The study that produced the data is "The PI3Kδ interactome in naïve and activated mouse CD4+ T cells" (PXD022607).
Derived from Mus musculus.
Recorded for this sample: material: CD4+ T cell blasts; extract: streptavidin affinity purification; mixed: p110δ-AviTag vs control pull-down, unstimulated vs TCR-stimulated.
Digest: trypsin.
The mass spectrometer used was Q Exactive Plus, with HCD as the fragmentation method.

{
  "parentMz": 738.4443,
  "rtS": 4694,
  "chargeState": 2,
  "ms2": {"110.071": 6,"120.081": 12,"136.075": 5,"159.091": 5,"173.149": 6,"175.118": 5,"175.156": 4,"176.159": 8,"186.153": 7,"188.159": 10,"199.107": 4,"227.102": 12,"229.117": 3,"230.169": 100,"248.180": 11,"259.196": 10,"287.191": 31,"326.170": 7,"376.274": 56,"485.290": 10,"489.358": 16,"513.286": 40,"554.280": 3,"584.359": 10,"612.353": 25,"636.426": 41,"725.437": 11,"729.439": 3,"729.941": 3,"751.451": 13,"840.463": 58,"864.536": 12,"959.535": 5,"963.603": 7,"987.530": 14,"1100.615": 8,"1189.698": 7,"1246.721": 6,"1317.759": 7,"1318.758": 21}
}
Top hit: (+229.16)-GPEVLDFIK(+229.16), very strong
Elemental formula: C64[13C]8H116N12[15N]2O18 | Monoisotopic mass: 1474.8801 Da | Precursor error: -4.1 ppm | Intensity explained: 84% | Bond coverage: 7 of 8 | Source protein: Tyrosine-protein kinase ZAP-70 (Zap70, P43404) | Organism: Mus musculus | Observed mass: 1474.874 Da | Order not shown by the fragments: P2-E3
Assigned peaks:
376.27 y1
489.36 y2
636.43 y3
751.45 y4
864.54 y5
963.60 y6
1189.70 y8
287.19 b1
513.29 b3
612.35 b4
725.44 b5
840.46 b6
987.53 b7
1100.62 b8
259.20 a1
485.29 a3
584.36 a4
959.54 a7
729.44 prec-H2O++
199.11 int PE-CO
227.10 int PE
229.12 int EV
326.17 int PEV
554.28 int PEVLD
120.08 Imm-F
230.17 cleaved tag
729.94 prec-H2O++ iso1